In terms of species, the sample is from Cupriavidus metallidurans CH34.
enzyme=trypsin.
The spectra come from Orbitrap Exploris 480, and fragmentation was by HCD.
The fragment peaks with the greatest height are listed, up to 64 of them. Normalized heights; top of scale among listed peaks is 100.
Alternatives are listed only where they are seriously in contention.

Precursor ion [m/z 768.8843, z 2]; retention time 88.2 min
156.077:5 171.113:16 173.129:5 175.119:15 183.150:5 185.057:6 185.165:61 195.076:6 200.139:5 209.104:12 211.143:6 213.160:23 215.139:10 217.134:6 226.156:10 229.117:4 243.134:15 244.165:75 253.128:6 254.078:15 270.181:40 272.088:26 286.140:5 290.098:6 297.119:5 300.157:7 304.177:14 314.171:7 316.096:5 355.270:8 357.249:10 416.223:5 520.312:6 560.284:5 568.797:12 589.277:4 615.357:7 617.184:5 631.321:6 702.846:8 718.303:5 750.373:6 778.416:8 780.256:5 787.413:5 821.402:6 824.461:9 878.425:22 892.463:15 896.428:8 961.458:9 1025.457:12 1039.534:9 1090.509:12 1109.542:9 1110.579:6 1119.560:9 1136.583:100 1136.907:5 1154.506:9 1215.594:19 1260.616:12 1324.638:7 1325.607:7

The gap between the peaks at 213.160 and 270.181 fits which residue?
Difference 57.021, in line with glycine (G) (residue mass 57.021).

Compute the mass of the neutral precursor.
M = (m/z − 1.00728) × 2 = 1535.754 Da.

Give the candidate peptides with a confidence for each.
IVGLEM[Oxidation]GADDYLPK (confidence 99%)

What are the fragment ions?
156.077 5 ?
171.113 16 ?
173.129 5 ?
175.119 15 ?
183.150 5 ?
185.057 6 ?
185.165 61 a2
195.076 6 ?
200.139 5 ?
209.104 12 ?
211.143 6 ?
213.160 23 b2
215.139 10 ?
217.134 6 ?
226.156 10 y2-H2O
229.117 4 ?
243.134 15 ?
244.165 75 y2
253.128 6 ?
254.078 15 ?
270.181 40 b3
272.088 26 ?
286.140 5 ?
290.098 6 ?
297.119 5 ?
300.157 7 internal-GLE
304.177 14 ?
314.171 7 ?
316.096 5 ?
355.270 8 ?
357.249 10 y3
416.223 5 ?
520.312 6 y4
560.284 5 ?
568.797 12 ?
589.277 4 ?
615.357 7 ?
617.184 5 ?
631.321 6 ?
702.846 8 ?
718.303 5 ?
750.373 6 ?
778.416 8 ?
780.256 5 ?
787.413 5 ?
821.402 6 y7
824.461 9 ?
878.425 22 y8
892.463 15 ?
896.428 8 ?
961.458 9 y9-CH4SO
1025.457 12 y9
1039.534 9 ?
1090.509 12 y10-CH4SO
1109.542 9 ?
1110.579 6 ?
1119.560 9 ?
1136.583 100 ?
1136.907 5 ?
1154.506 9 y10
1215.594 19 ?
1260.616 12 y12-CH4SO
1324.638 7 ?
1325.607 7 ?

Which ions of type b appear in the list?
b2 and b3.

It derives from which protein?
Two-component transcriptional regulator, winged helix family (ompR, Q1LM00), residues 93 to 106.